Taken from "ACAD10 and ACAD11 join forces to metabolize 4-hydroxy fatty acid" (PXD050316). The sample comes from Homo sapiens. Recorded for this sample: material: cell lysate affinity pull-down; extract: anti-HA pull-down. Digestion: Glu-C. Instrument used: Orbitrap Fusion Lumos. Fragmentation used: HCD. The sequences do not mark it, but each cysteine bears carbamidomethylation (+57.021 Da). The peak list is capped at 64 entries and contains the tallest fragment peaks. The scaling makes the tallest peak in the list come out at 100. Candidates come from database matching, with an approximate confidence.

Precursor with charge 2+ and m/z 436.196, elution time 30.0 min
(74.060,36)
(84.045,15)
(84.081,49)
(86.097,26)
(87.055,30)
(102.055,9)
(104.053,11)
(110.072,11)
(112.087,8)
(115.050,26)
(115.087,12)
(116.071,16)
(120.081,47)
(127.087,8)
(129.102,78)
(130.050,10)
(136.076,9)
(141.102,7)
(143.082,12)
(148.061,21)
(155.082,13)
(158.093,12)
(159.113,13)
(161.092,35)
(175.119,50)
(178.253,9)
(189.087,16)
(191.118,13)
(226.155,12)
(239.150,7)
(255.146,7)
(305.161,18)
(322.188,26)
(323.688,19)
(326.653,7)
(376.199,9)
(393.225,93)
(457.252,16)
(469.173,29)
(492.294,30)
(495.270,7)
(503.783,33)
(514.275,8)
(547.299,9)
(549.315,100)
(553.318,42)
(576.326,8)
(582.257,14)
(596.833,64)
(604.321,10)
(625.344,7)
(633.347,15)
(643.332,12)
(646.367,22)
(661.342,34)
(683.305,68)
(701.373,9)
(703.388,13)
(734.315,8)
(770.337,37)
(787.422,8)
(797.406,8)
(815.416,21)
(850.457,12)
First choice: TSTIPAME with a sodium ion in place of a proton (+21.982 Da) (unlocalised)
Match probability: 0.30
Matched peaks:
74.060 → a1
86.097 → imm(L/I)
104.053 → imm(M)
161.092 → a2
189.087 → b2
469.173 → y4
582.257 → y5
683.305 → y6
770.337 → y7